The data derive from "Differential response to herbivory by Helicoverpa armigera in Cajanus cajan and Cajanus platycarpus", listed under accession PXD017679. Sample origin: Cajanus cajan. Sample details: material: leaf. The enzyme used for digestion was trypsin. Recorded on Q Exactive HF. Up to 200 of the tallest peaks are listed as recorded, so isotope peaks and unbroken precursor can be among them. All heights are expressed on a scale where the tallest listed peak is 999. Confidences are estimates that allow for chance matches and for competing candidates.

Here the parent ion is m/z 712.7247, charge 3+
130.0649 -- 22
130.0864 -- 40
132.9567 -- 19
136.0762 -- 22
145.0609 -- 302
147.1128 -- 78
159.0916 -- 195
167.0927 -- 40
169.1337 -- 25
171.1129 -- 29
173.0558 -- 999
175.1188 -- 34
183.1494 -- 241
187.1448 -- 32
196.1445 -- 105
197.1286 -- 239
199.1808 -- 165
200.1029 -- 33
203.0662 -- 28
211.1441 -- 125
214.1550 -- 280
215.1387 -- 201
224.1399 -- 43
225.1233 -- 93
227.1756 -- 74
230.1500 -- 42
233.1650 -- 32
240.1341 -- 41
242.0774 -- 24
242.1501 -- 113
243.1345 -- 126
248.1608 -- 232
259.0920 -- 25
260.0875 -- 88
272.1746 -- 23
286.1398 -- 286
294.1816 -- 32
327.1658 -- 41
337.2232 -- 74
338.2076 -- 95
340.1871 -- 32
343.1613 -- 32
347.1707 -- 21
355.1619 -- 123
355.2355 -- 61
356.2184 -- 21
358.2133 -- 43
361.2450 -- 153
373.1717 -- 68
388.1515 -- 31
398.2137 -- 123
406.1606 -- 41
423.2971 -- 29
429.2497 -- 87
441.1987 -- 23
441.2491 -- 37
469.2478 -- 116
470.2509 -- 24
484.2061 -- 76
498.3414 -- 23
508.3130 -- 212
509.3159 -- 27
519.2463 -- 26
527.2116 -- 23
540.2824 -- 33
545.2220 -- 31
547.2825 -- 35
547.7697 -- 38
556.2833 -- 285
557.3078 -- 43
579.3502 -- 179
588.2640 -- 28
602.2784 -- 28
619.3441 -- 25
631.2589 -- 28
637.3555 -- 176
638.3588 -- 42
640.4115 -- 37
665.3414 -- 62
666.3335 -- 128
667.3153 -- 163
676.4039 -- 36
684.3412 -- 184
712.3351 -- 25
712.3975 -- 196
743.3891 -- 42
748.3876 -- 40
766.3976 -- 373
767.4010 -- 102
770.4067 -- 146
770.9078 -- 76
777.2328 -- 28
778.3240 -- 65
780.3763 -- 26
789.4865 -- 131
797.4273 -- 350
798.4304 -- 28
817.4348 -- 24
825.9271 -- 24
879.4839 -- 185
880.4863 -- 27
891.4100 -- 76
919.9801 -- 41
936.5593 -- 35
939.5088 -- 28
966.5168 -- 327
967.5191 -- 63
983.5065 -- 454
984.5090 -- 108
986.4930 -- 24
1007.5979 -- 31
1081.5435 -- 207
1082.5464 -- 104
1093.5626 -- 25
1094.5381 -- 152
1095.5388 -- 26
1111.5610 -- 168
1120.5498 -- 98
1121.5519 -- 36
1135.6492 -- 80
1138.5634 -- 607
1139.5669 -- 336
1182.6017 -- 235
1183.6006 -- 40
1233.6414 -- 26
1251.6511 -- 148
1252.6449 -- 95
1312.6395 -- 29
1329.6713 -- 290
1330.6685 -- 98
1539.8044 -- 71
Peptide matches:
- QILIEPIFAQWIQSAH[+57.0215]GK: 0.75
- another sequence or form: 0.25
Explained peaks:
130.09: y1-17
147.11: y1
159.09: immonium W
214.16: a2
224.14: b2-18
225.12: b2-17
242.15: b2
337.22: b3-18
338.21: b3-17
340.19: internal IEP
347.17: internal FAQ
355.24: b3
356.22: internal LIE
358.21: internal PIF
398.21: y3
429.25: internal PIFA
469.25: y4
470.25: y4 13C
547.28: y9-18(2+)
547.77: y9-17(2+)
556.28: y5
557.31: internal PIFAQ
579.35: b5-18
665.34: y11(2+)
666.33: y6-18
667.32: y6-17
676.40: b6-18
684.34: y6
743.39: internal PIFAQW
770.41: y13(2+)
770.91: y13(2+) 13C
789.49: b7-18
797.43: y7
798.43: y7 13C
825.93: y14-18(2+)
936.56: b8-18
983.51: y8
984.51: y8 13C
1007.60: b9-18
1093.56: y9-18
1094.54: y9-17
1095.54: y9-17 13C
1111.56: y9
1135.65: b10-18
1182.60: y10
1183.60: y10 13C
1312.64: y11-17
1329.67: y11
1330.67: y11 13C
1539.80: y13